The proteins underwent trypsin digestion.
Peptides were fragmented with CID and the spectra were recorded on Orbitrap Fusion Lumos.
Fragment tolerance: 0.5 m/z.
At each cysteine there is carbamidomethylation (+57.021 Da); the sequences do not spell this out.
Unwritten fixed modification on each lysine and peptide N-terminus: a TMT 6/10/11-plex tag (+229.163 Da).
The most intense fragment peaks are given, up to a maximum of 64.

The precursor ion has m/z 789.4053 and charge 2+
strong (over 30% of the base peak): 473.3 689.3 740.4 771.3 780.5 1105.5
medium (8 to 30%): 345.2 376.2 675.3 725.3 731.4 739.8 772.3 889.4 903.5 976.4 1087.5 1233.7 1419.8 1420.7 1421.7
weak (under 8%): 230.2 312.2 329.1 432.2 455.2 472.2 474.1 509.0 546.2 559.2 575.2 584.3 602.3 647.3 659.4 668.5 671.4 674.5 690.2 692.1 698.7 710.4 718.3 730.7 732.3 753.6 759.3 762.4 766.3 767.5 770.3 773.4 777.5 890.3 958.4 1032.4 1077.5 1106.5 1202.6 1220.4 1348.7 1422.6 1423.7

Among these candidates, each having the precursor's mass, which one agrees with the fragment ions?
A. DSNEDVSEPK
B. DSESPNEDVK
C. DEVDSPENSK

Select A (DSNEDVSEPK). b and y ions matched: 15 for A, 6 for B and 6 for C.

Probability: 99%
Fragment assignments:
376.2 → y1
473.3 → y2
602.3 → y3
689.3 → y4
903.5 → y6
1032.4 → y7
1233.7 → y9
345.2 → b1
432.2 → b2
546.2 → b3
675.3 → b4
889.4 → b6
976.4 → b7
1105.5 → b8
1202.6 → b9
584.3 → y3-H2O
671.4 → y4-H2O
958.4 → b7-H2O
1087.5 → b8-H2O
647.3 → a4
762.4 → a5
1077.5 → a8
780.5 → prec-H2O²⁺
474.1 → y2+i
690.2 → y4+i
890.3 → b6+i
1106.5 → b8+i